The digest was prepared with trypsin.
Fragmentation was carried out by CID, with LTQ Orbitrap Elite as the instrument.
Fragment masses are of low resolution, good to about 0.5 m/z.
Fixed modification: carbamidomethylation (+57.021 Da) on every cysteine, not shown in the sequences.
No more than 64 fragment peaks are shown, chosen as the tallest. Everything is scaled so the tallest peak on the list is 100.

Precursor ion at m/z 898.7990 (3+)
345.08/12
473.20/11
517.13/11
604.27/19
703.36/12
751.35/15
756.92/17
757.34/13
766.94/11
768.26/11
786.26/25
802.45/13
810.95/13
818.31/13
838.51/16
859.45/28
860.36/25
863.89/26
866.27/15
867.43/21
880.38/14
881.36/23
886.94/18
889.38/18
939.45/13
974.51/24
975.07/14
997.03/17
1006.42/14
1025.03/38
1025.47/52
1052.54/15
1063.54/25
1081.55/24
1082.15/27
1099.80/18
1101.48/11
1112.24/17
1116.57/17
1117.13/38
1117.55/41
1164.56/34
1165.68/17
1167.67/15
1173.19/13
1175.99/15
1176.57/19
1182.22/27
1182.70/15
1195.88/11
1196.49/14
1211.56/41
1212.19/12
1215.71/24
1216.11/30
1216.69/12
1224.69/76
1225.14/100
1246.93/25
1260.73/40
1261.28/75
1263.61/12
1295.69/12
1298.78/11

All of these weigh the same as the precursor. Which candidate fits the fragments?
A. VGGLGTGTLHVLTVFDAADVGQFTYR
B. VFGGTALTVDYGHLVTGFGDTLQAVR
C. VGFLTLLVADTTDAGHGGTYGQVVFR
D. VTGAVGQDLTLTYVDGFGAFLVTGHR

Option B, VFGGTALTVDYGHLVTGFGDTLQAVR. b and y ions that find a matching peak: 3 for A, 21 for B, 3 for C and 1 for D.

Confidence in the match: 99%
Peaks accounted for: 1224.69 is y24^2+, 1025.47 is y19^2+, 1211.56 is b24^2+, 1117.55 is y21^2+, 1260.73 is b25^2+, 1164.56 is y11, 859.45 is y8, 786.26 is y15^2+, 1063.54 is y10, 974.51 is y18^2+, 1081.55 is y20^2+, 867.43 is y16^2+, 1165.68 is y11 13C, 1167.67 is y22^2+, 1006.42 is y9, 1196.49 is y23^2+, 802.45 is y7, 1263.61 is y12, 345.08 is y3, 473.20 is y4